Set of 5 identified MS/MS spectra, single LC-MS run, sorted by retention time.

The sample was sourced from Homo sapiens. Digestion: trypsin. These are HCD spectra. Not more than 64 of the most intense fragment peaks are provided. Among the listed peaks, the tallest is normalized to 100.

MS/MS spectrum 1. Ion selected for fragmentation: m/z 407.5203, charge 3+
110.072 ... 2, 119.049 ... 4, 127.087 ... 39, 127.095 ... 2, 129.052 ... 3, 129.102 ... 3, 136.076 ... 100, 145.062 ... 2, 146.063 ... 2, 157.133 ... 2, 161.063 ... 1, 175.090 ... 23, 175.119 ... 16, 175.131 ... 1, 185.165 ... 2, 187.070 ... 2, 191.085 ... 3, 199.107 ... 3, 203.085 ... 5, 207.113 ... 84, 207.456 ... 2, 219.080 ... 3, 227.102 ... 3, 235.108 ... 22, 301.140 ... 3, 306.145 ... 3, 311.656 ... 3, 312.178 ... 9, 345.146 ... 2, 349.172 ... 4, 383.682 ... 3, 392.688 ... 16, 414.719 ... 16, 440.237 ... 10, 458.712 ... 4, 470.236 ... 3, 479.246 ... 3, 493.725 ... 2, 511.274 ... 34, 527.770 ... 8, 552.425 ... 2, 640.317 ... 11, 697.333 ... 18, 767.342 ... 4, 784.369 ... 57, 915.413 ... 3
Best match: AYAMSGEAQHR
Match confidence: 0.99
Modifications: none | Precursor mass error: -1.1 ppm | Intensity explained: 80% | Observed mass: 1219.539 Da
Explained peaks:
m/z 110.072: imm H
m/z 136.076: imm Y
m/z 145.062: int. SG
m/z 175.090: int. AM-CO
m/z 175.119: y1
m/z 187.070: int. GE
m/z 191.085: int. MS-CO
m/z 203.085: int. AM
m/z 207.113: a2
m/z 219.080: int. MS
m/z 235.108: b2
m/z 306.145: b3
m/z 311.656: y5-H2O++
m/z 312.178: y2
m/z 349.172: y6++
m/z 383.682: y7-H2O++
m/z 392.688: y7++
m/z 440.237: y3
m/z 493.725: y9++
m/z 511.274: y4
m/z 640.317: y5
m/z 697.333: y6
m/z 767.342: y7-NH3
m/z 784.369: y7
m/z 915.413: y8

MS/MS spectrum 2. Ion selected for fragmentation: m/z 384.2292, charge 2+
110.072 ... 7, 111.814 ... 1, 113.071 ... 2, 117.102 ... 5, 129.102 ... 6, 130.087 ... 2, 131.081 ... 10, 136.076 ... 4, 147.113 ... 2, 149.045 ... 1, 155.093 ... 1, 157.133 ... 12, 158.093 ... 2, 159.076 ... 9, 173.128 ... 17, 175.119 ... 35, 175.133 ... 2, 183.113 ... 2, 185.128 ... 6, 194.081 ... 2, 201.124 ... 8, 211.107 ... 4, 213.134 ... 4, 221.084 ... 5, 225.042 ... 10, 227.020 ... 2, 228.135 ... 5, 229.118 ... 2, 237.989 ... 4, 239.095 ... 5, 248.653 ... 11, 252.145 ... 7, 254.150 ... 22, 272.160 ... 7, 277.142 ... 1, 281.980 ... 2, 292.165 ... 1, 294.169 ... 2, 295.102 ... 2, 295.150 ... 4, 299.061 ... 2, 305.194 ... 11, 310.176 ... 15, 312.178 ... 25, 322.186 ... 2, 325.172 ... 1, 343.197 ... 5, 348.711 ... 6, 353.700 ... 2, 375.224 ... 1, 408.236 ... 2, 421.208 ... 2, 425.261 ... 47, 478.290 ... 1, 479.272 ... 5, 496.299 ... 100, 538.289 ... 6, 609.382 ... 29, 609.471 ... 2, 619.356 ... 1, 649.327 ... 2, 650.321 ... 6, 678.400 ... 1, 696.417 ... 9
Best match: ASLAIHR
Match confidence: 0.99
Modifications: none | Precursor mass error: -1.5 ppm | Intensity explained: 76% | Observed mass: 766.444 Da
Explained peaks:
m/z 110.072: imm H
m/z 131.081: a2
m/z 157.133: int. LA-CO
m/z 158.093: y1-NH3
m/z 159.076: b2
m/z 173.128: int. SL-CO
m/z 175.119: y1
m/z 183.113: int. SL-H2O
m/z 185.128: int. LA
m/z 201.124: int. SL
m/z 248.653: y4++
m/z 254.150: b3-H2O
m/z 272.160: b3
m/z 294.169: y2-H2O
m/z 295.150: y2-NH3
m/z 305.194: y5++
m/z 312.178: y2
m/z 322.186: int. AIH
m/z 343.197: b4
m/z 348.711: y6++
m/z 375.224: p-H2O++
m/z 408.236: y3-NH3
m/z 425.261: y3
m/z 478.290: y4-H2O
m/z 479.272: y4-NH3
m/z 496.299: y4
m/z 609.382: y5
m/z 678.400: y6-H2O
m/z 696.417: y6

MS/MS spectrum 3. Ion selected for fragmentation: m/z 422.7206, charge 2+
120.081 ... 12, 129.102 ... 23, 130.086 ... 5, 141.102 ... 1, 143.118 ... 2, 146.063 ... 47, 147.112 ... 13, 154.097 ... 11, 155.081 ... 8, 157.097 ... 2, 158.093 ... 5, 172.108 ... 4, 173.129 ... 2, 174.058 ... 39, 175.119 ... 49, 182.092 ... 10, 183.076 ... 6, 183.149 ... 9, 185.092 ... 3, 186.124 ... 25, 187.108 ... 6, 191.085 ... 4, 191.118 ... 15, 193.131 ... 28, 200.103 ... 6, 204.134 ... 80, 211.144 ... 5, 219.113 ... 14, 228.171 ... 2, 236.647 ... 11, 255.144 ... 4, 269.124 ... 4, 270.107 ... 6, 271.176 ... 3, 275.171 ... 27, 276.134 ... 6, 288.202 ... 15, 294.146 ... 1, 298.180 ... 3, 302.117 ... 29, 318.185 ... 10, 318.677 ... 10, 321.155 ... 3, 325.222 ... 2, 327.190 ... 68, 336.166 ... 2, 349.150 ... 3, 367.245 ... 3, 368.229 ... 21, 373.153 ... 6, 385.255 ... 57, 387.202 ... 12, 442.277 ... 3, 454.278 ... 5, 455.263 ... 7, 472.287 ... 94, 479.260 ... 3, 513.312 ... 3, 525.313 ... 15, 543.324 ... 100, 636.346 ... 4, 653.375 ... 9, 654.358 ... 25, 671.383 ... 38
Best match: (+42.01)-MQASPIR
Match confidence: 0.99
Modifications: acetylation on the N-terminus | Precursor mass error: -0.7 ppm | Intensity explained: 64% | Observed mass: 843.427 Da
Explained peaks:
m/z 146.063: a1
m/z 157.097: int. SP-CO
m/z 158.093: y1-NH3
m/z 172.108: int. QA-CO
m/z 174.058: b1
m/z 175.119: y1
m/z 183.149: int. PI-CO
m/z 185.092: int. SP
m/z 200.103: int. QA
m/z 211.144: int. PI
m/z 236.647: y4++
m/z 271.176: y2-NH3
m/z 288.202: y2
m/z 302.117: b2
m/z 327.190: y6-H2O++
m/z 367.245: y3-H2O
m/z 368.229: y3-NH3
m/z 373.153: b3
m/z 385.255: y3
m/z 454.278: y4-H2O
m/z 455.263: y4-NH3
m/z 472.287: y4
m/z 525.313: y5-H2O
m/z 543.324: y5
m/z 653.375: y6-H2O
m/z 654.358: y6-NH3
m/z 671.383: y6

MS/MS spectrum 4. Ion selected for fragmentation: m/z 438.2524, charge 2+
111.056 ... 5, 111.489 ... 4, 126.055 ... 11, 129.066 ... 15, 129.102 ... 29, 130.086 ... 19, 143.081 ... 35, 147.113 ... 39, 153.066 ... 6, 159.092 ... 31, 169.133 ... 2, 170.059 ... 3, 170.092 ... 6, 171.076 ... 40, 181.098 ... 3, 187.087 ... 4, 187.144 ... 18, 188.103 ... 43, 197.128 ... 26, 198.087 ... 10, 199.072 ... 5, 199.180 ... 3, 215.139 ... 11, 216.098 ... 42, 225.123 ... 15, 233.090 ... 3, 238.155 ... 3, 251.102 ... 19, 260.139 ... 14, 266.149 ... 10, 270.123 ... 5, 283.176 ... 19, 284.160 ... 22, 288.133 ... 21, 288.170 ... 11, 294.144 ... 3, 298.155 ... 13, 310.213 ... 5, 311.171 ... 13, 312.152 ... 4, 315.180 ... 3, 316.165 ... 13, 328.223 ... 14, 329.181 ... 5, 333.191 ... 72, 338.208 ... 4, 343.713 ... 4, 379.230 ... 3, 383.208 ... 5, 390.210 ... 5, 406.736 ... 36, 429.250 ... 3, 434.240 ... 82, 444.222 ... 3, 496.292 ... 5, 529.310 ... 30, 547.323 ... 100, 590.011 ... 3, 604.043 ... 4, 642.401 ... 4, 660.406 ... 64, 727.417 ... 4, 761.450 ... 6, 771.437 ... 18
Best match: NTLLTWK
Match confidence: 0.99
Modifications: none | Precursor mass error: -1.1 ppm | Intensity explained: 68% | Observed mass: 874.490 Da
Explained peaks:
m/z 129.102: y1-H2O
m/z 130.086: y1-NH3
m/z 147.113: y1
m/z 159.092: imm W
m/z 187.144: int. TL-CO
m/z 188.103: a2
m/z 197.128: int. TL-H2O
m/z 198.087: b2-H2O
m/z 199.072: b2-NH3
m/z 215.139: int. TL
m/z 216.098: b2
m/z 260.139: int. TW-CO
m/z 270.123: int. TW-H2O
m/z 288.133: int. TW
m/z 310.213: int. TLL-H2O
m/z 311.171: b3-H2O
m/z 312.152: b3-NH3
m/z 315.180: y2-H2O
m/z 316.165: y2-NH3
m/z 328.223: int. TLL
m/z 329.181: b3
m/z 333.191: y2
m/z 429.250: p-H2O++
m/z 434.240: y3
m/z 529.310: y4-H2O
m/z 547.323: y4
m/z 642.401: y5-H2O
m/z 660.406: y5
m/z 761.450: y6

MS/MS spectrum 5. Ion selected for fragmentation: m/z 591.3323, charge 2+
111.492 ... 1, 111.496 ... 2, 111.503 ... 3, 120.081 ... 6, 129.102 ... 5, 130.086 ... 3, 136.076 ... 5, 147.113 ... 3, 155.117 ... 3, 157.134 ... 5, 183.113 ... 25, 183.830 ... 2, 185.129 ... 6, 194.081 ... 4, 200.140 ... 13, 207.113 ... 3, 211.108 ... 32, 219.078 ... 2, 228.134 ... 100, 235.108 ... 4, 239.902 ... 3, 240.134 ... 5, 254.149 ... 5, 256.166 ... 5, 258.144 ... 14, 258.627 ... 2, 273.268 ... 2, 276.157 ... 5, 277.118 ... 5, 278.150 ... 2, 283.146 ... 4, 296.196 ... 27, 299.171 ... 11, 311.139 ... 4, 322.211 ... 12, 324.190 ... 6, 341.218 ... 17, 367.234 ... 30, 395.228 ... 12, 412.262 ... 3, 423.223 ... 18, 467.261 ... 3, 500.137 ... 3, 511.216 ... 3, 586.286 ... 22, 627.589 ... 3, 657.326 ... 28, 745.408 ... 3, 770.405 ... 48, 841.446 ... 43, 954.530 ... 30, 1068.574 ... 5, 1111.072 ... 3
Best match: LNLALAYFEK
Match confidence: 0.99
Modifications: none | Precursor mass error: +0.7 ppm | Intensity explained: 76% | Observed mass: 1180.650 Da
Explained peaks:
m/z 120.081: imm F
m/z 129.102: y1-H2O
m/z 130.086: y1-NH3
m/z 136.076: imm Y
m/z 147.113: y1
m/z 157.134: int. LA-CO
m/z 185.129: int. LA
m/z 200.140: a2
m/z 207.113: int. AY-CO
m/z 211.108: b2-NH3
m/z 228.134: b2
m/z 235.108: int. AY
m/z 256.166: int. ALA
m/z 258.144: y2-H2O
m/z 276.157: y2
m/z 277.118: int. FE
m/z 283.146: int. YF-CO
m/z 299.171: int. NLA
m/z 311.139: int. YF
m/z 324.190: b3-NH3
m/z 341.218: b3
m/z 395.228: b4-NH3
m/z 423.223: y3
m/z 511.216: int. AYFE
m/z 586.286: y4
m/z 657.326: y5
m/z 770.405: y6
m/z 841.446: y7
m/z 954.530: y8
m/z 1068.574: y9